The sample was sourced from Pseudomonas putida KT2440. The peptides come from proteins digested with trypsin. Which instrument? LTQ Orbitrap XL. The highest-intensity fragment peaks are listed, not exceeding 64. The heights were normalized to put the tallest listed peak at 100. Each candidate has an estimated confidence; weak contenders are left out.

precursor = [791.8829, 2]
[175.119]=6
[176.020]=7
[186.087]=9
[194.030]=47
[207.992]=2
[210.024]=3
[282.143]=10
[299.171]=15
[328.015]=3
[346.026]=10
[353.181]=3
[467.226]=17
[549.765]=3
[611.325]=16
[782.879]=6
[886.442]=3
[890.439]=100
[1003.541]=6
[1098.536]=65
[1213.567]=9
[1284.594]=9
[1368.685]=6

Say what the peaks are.
y1 +R = 175.119; y6 = 611.325; y8 +QF = 886.442; y10 +PD = 1098.536; y10++ = 549.765; y11 +D = 1213.567; y12 +A = 1284.594; b2 +QG = 186.087; b3 +I = 299.171; b3-NH3 = 282.143; b4-NH3 = 353.181; b5-H2O = 467.226; prec-H2O++ = 782.879

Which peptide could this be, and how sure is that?
QGIADPDQFGPNAPR [99%]

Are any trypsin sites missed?
None present.

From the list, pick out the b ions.
b2 and b3.

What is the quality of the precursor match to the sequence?
A theoretical m/z of 791.8841 puts the error at -1.5 ppm.

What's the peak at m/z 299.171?
At m/z 299.171 the ion is b3, which denotes the first 3 residues (QGI), charge 1+.